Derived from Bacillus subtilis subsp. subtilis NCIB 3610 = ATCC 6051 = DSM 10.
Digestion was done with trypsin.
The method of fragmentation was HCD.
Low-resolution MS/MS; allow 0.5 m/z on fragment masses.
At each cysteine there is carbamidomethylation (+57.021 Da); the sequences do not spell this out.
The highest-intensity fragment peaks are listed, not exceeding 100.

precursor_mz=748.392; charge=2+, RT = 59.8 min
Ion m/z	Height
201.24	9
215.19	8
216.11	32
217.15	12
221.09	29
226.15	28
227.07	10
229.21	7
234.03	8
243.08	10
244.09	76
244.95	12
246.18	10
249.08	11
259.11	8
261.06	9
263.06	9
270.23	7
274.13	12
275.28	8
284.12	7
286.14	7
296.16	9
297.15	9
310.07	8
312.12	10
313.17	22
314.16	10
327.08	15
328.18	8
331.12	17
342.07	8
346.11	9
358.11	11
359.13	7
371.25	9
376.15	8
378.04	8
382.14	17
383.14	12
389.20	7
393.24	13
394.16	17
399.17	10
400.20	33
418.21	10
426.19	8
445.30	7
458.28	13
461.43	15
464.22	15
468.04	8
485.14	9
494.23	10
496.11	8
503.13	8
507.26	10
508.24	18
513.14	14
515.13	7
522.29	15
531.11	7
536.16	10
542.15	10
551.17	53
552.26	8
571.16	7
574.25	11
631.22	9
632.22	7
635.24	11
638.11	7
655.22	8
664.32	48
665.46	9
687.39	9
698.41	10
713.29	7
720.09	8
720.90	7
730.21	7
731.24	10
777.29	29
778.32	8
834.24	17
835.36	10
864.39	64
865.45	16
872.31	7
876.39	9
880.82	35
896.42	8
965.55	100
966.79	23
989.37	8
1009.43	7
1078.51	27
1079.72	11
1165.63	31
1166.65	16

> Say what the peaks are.
y3 +FAR	393.24
y4 +A	464.22
y5 +S	551.17
y6 +I	664.32
y7 +L	777.29
y7²⁺	389.20
y8 +S	864.39
y9 +T	965.55
y10 +L	1078.51
y11 +S	1165.63
b2 +NE	244.09
b3 +S	331.12
b4 +S	418.21
b5 +L	531.11
b6 +T	632.22
y3-NH3	376.15
b4-H2O	400.20
b5-H2O	513.14
a2	216.11
a5	503.13
y5 iso1	552.26
y6 iso1	665.46
y7 iso1	778.32
y8 iso1	865.45
y11 iso1	1166.65

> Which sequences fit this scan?
1) NESSLTSLISAFAR (confidence 99%)

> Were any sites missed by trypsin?
None.